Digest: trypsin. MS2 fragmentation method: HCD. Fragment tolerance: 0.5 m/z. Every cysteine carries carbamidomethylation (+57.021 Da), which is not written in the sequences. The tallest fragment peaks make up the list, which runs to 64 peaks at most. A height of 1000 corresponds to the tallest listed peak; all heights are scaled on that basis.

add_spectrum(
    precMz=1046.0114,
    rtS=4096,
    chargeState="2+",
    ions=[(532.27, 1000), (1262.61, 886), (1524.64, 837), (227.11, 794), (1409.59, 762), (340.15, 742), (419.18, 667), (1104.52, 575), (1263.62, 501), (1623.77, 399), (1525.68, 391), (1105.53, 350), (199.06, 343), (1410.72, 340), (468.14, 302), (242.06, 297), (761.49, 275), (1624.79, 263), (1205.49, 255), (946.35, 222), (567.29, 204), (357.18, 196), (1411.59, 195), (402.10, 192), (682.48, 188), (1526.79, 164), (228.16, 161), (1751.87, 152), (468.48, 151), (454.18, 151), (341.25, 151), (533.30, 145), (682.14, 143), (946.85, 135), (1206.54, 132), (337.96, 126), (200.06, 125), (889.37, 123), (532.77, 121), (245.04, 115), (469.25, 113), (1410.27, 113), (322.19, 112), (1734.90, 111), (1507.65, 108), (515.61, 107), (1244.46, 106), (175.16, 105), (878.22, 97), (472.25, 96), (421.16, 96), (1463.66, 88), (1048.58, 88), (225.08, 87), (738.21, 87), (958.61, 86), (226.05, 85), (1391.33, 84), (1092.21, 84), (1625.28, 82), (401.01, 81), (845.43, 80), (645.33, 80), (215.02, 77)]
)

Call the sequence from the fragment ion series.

The 2+ precursor at m/z 1046.0114 corresponds to a neutral mass of 2090.008 Da.

y ions in order from the C-terminus, measured from water plus a proton (19.018):
y1 175.16: +156.14 = R
y2 322.19: +147.03 = F
y3 419.18: +96.99 = P
y4 532.27: +113.09 = L/I
y ion 761.49: +229.22 = a mass that would fit D + N, or K/Q + T
y ion 889.37: +127.88 = K/Q
y ion 946.35: +56.98 = G
y ion 1104.52: +158.17 = a mass that would fit A + S, or G + T
y ion 1205.49: +100.97 = T
y ion 1262.61: +57.12 = G
y ion 1409.59: +146.98 = F
y ion 1524.64: +115.05 = D
y ion 1623.77: +99.13 = V
y ion 1751.87: +128.10 = K/Q
Difference between MH+ and the last y ion: 339.15 = a stretch of undetermined residues

Beginning at a proton (1.007), read the b ions from the N-terminus:
b2 227.11: +226.10 = a mass that would fit E + P, or L/I + L/I
b3 340.15: +113.04 = L/I
b4 468.14: +127.99 = K/Q
b5 567.29: +99.15 = V
b6 682.48: +115.19 = D

So far the sequence reads <226.10>L(K/Q)VDFGT<158.17>G(K/Q)<229.22>LPFR, with masses in place of the unread parts. Read L as L or I.

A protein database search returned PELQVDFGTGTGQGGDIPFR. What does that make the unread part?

226.10 Da is PE, whose residues add up to 226.095.
158.17 Da is GT, whose residues add up to 158.069.
229.22 Da is GGD, whose residues add up to 229.070.
Whole peptide: calculated 2090.007 Da, measured 2090.008.

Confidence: almost certain, 99%
Peaks accounted for: 175.16 = y1 | 199.06 = a2 | 227.11 = b2 | 322.19 = y2 | 340.15 = b3 | 402.10 = y3-NH3 | 419.18 = y3 | 468.14 = b4 | 532.27 = y4 | 567.29 = b5 | 682.48 = b6 | 761.49 = y7 | 889.37 = y8 | 946.35 = y9 | 1104.52 = y11 | 1105.53 = y11 13C | 1205.49 = y12 | 1206.54 = y12 13C | 1262.61 = y13 | 1263.62 = y13 13C | 1409.59 = y14 | 1507.65 = y15-NH3 | 1524.64 = y15 | 1525.68 = y15 13C | 1623.77 = y16 | 1624.79 = y16 13C | 1751.87 = y17